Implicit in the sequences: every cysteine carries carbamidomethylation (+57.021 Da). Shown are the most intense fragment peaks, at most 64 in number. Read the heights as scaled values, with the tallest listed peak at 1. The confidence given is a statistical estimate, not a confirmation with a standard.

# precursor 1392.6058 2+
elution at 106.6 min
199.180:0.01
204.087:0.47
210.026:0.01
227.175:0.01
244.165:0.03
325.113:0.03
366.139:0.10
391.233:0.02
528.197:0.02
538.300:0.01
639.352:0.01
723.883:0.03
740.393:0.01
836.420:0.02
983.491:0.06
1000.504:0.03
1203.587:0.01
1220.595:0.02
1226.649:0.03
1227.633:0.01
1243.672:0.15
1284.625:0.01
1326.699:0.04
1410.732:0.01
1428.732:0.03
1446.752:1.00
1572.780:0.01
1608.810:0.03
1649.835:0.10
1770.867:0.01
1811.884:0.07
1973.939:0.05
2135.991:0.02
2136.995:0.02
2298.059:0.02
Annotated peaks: 244.165: y2+ +PK, 391.233: y3+ +F, 538.300: y4+ +F, 639.352: y5+ +T, 740.393: y6+ +T, 227.175: b2+ +IL, 1000.504: b8+, 836.420: b7-NH3+, 983.491: b8-NH3+, 199.180: a2+, 204.087: oxonium HexNAc, 366.139: oxonium HexHexNAc, 528.197: oxonium Hex2HexNAc, 723.883: Y1++, 1243.672: Y0+, 1446.752: Y1+, 1649.835: Y2+, 1811.884: Y3+, 1973.939: Y4+, 2135.991: Y5+, 2136.995: Y5+ iso1
Candidates:
  ILYN(HexNAc2Hex7)TTFFPK (prob. 90%)
Mods: an N-glycan of composition HexNAc2Hex7 on N4; Molecular formula: C120H186N14O60; Error: +1.3 ppm; Matched intensity: 89%; Backbone bonds with an ion: 6 of 9; Source protein: Protein smoothened (smo, P91682); Protein positions: 181-190; Precursor neutral mass: 2783.197 Da; Order not shown by the fragments: Y3-N4, P9-K10

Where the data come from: Sample: Drosophila melanogaster. Sample details: material: whole larvae lysate; extract: anti-Myc immunoprecipitation. The enzyme used for digestion was trypsin. Data acquired on Q Exactive.